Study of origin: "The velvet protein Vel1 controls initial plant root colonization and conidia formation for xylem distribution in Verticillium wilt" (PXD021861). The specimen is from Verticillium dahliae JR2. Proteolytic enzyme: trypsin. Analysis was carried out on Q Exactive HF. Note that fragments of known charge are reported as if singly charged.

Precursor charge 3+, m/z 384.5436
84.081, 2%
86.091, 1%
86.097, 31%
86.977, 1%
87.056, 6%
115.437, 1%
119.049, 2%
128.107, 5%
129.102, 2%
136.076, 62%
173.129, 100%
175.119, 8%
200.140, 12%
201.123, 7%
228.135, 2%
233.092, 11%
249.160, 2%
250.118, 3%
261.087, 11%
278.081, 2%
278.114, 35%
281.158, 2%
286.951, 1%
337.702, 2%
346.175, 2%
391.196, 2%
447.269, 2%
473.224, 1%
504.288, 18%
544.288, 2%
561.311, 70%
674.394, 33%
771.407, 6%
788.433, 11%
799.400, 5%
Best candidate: SLYNLGGSK(cam)R, leaning
Observed mass: 1150.609 Da
Labelled peaks:
| m/z | ion |
|---|---|
| 86.10 | immonium L/I |
| 87.06 | immonium N |
| 136.08 | immonium Y |
| 173.13 | a2 |
| 175.12 | y1 |
| 200.14 | int(NL-CO) |
| 201.12 | b2 |
| 228.14 | int(NL) |
| 250.12 | int(YN-CO) |
| 278.11 | int(YN) |
| 281.16 | y5^2 |
| 337.70 | y6^2 |
| 346.18 | b3-H2O |
| 391.20 | int(LYN) |
| 447.27 | y3 |
| 504.29 | y4 |
| 544.29 | y5-NH3 |
| 561.31 | y5 |
| 674.39 | y6 |
| 771.41 | y7-NH3 |
| 788.43 | y7 |